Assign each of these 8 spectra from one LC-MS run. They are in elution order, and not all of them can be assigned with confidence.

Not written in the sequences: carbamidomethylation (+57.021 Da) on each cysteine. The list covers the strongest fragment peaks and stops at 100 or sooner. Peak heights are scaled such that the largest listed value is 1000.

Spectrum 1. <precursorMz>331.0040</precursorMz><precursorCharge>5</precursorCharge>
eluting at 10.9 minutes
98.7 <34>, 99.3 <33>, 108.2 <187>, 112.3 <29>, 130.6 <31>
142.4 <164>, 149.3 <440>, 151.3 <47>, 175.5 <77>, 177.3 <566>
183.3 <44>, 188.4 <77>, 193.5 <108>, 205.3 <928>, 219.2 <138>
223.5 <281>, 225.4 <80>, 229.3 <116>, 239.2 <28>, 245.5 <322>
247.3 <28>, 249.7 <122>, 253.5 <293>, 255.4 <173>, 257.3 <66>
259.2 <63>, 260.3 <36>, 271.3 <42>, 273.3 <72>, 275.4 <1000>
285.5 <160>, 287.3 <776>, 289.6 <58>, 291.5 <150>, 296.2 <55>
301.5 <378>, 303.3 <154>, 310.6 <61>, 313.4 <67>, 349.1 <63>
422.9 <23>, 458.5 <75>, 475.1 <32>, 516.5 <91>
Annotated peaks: none
Candidates: no reliable match

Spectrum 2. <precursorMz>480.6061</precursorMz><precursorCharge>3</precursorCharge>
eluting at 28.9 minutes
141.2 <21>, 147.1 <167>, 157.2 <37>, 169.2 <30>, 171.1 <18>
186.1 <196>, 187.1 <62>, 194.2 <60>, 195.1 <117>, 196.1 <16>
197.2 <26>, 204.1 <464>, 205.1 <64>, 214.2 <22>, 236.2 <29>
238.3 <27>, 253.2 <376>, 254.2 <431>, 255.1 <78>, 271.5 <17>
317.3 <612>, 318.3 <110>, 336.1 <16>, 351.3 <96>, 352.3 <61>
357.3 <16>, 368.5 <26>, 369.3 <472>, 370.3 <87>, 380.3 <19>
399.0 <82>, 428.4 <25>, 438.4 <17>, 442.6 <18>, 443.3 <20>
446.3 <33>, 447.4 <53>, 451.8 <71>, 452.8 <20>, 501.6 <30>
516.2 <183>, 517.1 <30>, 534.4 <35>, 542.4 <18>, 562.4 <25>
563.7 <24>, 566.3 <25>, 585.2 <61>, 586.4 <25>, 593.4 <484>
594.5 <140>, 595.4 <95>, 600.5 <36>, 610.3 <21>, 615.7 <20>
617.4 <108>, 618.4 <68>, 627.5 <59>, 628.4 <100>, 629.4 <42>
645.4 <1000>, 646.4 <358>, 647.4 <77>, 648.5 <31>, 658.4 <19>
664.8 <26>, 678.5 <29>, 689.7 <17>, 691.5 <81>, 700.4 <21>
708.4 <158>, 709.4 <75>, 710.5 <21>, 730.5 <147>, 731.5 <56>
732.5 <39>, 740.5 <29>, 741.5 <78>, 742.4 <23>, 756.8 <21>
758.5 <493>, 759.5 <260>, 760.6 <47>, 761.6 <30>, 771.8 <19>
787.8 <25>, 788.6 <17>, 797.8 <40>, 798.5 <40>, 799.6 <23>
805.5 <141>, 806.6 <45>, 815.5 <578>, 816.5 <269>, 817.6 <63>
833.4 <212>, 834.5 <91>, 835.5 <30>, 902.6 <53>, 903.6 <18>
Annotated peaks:
- y1 +K, 147.1
- y7, 833.4
- y11++, 627.5
- b3++ +WGY, 204.1
- y7 isotope, 834.5
Candidates: {"WGYTVKGIPKYK": "40%", "something else": "60%"}

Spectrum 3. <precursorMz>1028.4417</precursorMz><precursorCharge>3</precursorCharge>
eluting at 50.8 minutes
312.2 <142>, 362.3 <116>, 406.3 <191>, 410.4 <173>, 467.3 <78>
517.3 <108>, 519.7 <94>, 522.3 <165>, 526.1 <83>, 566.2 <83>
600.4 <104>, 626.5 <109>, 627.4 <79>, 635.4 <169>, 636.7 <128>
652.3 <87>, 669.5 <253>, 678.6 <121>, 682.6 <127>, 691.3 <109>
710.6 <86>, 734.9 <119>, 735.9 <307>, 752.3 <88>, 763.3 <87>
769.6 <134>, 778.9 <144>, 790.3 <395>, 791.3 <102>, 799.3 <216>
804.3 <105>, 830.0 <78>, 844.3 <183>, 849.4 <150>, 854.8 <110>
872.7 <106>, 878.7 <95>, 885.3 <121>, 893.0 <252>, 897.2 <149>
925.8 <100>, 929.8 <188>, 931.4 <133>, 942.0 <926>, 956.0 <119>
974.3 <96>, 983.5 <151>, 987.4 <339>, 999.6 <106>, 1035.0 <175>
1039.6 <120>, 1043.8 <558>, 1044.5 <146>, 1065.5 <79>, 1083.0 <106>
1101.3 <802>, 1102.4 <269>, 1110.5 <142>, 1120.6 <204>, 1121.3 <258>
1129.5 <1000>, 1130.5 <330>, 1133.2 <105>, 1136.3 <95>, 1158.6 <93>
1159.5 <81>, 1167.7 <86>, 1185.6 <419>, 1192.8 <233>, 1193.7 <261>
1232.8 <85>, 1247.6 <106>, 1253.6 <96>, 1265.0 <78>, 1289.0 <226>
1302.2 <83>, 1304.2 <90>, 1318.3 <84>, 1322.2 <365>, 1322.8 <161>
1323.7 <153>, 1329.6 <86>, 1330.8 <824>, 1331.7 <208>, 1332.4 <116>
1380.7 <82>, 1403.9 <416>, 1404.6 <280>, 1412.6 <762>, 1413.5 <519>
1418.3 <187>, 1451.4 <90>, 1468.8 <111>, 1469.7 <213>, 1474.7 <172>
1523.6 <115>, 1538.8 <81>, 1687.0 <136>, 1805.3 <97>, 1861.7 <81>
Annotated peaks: none
Candidates: unassigned

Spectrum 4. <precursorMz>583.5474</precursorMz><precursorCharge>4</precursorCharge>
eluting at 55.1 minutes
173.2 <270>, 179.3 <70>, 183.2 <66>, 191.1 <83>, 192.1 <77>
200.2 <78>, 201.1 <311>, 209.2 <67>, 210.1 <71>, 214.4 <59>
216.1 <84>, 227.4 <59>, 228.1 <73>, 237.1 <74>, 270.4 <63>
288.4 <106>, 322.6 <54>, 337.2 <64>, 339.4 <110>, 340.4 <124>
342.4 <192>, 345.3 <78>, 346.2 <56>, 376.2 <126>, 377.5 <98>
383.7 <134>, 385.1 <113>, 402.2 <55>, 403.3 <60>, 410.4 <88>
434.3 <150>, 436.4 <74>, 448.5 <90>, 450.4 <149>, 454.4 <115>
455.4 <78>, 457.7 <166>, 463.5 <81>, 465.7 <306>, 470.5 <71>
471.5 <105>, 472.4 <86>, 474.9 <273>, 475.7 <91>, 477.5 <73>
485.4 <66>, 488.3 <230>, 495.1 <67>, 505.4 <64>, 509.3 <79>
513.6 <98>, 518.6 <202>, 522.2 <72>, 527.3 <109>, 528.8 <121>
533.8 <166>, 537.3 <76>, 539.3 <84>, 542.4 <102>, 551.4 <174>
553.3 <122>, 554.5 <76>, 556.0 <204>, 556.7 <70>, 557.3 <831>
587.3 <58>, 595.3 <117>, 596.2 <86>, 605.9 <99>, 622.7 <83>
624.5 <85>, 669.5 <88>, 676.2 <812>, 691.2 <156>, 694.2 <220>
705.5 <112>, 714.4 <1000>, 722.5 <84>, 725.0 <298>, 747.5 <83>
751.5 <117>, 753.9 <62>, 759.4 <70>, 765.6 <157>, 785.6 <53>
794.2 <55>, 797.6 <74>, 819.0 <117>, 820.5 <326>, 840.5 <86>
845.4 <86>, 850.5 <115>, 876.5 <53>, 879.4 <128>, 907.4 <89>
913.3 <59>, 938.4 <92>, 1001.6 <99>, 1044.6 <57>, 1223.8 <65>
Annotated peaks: none
Candidates: none found

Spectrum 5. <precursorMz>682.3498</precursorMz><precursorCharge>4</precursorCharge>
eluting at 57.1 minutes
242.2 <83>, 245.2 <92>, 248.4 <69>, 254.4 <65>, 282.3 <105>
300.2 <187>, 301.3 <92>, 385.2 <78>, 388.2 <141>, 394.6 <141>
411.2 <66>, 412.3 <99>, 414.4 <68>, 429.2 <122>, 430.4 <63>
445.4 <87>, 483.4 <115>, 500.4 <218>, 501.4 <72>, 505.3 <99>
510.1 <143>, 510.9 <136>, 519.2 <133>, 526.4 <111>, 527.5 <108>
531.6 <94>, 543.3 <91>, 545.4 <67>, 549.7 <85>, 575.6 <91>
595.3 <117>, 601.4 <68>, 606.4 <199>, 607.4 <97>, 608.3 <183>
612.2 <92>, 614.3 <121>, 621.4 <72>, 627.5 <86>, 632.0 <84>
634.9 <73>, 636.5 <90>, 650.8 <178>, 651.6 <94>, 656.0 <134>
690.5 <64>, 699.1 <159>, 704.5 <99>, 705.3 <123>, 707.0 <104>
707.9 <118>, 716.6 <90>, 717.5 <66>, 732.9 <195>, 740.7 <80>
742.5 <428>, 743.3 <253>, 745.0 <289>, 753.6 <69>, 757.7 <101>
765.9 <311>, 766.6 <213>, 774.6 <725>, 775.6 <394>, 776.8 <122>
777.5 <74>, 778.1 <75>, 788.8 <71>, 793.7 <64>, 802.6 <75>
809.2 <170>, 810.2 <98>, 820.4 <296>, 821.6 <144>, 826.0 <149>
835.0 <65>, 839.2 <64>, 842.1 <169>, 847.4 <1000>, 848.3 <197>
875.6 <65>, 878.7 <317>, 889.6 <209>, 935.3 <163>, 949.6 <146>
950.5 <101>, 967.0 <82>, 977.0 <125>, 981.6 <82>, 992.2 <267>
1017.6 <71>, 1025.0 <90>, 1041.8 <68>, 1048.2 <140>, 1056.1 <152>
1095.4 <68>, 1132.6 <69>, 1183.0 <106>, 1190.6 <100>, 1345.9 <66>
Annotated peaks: none
Candidates: no confident match

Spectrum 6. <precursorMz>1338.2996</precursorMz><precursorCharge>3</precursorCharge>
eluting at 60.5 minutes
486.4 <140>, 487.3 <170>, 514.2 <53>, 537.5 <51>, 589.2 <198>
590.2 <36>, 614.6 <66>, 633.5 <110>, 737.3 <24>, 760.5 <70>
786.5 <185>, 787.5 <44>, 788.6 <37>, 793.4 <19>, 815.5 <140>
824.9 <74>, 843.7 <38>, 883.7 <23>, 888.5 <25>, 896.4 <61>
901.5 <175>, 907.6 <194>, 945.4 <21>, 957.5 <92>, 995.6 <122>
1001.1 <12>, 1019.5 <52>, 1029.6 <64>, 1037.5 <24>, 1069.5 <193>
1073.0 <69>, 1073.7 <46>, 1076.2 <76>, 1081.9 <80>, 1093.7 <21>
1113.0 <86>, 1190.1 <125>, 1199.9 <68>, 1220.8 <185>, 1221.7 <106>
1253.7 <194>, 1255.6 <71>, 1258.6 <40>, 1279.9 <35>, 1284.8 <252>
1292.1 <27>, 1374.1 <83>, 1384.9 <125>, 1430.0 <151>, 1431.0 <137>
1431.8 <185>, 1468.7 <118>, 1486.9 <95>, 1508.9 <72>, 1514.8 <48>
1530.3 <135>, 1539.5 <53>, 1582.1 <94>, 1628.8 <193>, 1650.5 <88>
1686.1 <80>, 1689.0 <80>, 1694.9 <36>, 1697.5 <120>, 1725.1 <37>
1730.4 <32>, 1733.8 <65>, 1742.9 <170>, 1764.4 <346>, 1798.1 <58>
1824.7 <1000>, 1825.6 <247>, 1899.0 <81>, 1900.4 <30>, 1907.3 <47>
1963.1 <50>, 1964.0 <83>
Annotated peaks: none
Candidates: no confident match

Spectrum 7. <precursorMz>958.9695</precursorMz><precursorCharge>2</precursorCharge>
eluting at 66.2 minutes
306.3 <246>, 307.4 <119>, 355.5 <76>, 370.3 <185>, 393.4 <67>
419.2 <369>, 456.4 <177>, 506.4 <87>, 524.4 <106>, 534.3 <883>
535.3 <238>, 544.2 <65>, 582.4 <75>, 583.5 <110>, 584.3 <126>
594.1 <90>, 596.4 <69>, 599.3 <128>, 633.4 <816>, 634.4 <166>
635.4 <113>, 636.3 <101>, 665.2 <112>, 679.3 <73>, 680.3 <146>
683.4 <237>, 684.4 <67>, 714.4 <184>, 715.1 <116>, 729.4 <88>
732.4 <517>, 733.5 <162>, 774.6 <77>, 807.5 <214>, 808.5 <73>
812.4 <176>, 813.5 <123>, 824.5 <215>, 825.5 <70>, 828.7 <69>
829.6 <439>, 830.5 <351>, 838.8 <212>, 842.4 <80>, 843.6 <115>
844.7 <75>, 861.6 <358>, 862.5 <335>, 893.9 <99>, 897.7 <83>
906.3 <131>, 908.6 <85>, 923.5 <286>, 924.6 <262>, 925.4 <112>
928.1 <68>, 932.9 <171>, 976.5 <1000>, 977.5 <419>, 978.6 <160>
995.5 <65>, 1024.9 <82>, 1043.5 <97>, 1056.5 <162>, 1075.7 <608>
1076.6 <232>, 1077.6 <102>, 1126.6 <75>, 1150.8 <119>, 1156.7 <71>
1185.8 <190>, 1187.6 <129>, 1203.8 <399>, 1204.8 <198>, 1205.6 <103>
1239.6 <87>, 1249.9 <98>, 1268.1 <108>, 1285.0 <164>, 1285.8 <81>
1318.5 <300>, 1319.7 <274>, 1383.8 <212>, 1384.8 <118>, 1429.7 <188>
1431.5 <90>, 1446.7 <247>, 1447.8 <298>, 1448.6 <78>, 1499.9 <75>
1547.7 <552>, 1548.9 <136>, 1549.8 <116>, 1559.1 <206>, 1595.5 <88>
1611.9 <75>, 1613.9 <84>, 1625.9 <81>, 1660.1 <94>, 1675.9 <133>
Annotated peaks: none
Candidates: no confident match

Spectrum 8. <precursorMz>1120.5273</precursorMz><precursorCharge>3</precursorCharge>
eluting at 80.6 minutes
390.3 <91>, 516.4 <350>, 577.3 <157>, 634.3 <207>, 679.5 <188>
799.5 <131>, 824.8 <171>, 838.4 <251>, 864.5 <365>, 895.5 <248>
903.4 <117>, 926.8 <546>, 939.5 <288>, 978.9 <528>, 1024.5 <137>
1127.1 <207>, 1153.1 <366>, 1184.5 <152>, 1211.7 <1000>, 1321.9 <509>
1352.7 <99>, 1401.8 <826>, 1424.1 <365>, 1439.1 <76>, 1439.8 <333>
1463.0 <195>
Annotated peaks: none
Candidates: no peptide assigned

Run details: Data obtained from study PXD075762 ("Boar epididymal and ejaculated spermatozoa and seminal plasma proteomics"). Sample from Sus scrofa domesticus. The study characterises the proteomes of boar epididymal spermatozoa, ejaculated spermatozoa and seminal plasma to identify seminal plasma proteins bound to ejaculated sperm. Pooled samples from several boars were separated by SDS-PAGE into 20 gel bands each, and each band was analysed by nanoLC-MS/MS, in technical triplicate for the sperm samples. The sample: strain: Pietrain; material: epididymal spermatozoa; health: mature fertile; fraction: gel band 17; extract: SDS extraction, SDS-PAGE in-gel tryptic digest. The enzyme used for digestion was trypsin. The measurements used LTQ Orbitrap Velos as the mass spectrometer and CID for fragmentation. Fragment tolerance: 0.5 m/z.